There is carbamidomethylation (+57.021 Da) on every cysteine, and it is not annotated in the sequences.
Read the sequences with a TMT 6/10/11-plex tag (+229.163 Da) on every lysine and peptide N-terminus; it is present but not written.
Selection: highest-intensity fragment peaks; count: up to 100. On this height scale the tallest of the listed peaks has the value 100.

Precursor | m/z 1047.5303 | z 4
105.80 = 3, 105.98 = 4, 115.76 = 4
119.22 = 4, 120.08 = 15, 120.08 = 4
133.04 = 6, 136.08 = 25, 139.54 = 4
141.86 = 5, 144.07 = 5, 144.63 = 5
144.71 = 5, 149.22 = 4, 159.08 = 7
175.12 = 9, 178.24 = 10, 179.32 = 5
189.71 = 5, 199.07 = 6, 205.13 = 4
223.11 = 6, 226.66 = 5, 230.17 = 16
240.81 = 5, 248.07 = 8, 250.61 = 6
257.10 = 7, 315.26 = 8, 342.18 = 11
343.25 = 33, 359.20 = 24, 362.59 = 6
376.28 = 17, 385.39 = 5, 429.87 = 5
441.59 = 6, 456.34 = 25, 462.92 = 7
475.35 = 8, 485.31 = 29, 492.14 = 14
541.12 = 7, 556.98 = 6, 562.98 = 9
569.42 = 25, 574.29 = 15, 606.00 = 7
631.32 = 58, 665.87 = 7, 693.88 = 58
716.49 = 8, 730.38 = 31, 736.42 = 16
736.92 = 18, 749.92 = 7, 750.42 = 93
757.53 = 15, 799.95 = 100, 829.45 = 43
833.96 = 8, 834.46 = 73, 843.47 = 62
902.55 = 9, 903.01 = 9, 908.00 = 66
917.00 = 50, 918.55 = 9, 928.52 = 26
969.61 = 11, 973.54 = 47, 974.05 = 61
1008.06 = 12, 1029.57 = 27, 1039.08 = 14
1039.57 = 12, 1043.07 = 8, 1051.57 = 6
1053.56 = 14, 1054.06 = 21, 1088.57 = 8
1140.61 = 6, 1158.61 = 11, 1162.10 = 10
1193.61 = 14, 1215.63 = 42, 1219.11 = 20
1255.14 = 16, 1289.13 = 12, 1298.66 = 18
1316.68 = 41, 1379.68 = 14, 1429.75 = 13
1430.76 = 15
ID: IGKPDECAGIVSFLCSEDASYITGETVVVGGGTPSR
Confidence in the match: very high, 99%
Mods: only the fixed ones
Molecular formula: C175[13C]8H294N44[15N]2O61S2
Calculated mass: 4186.0968 Da
Error: -1.1 ppm
Bond coverage: 23 of 35
Protein match: Dehydrogenase/reductase SDR family member 4 (LOC101098145, A0ABI7ZVV6)
Precursor neutral mass: 4186.092 Da
Stretches of unproven order: G2-K3, P4-D5, E6-G9, S16-D18, A19-Y21, G31-T33, P34-S35
Fragment ions: immonium F 120.08, immonium C(cam) 133.04, immonium Y 136.08, internal AS 159.08, y1 175.12, intact tag 230.17, internal CS 248.07, a1 315.26, y3-17 342.18, b1 343.25, y3 359.20, b5^2+ 485.31, internal CSED 492.14, y6 574.29, y7 631.32, b9^2+ 693.88, y8 730.38, b10^2+ 750.42, b3 757.53, b11^2+ 799.95, y9 829.45, b12-18^2+ 834.46, b12^2+ 843.47, b13-18^2+ 908.00, b13^2+ 917.00, y10 928.52, b5 969.61, b14^2+ 973.54, b14^2+ isotope 974.05, y11 1029.57, b15^2+ 1053.56, b15^2+ isotope 1054.06, b16-17^2+ 1088.57, y12-18 1140.61, y12 1158.61, y13 1215.63, b18^2+ 1219.11, b20-18^2+ 1289.13, y14 1316.68, b21^2+ 1379.68, y15 1429.75, y15 isotope 1430.76

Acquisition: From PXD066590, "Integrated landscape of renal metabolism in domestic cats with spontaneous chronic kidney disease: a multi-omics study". Sample: Felis catus. Conditions of this sample: material: kidney cortex. Enzyme: trypsin. Mass spectrometer: Orbitrap Fusion Lumos.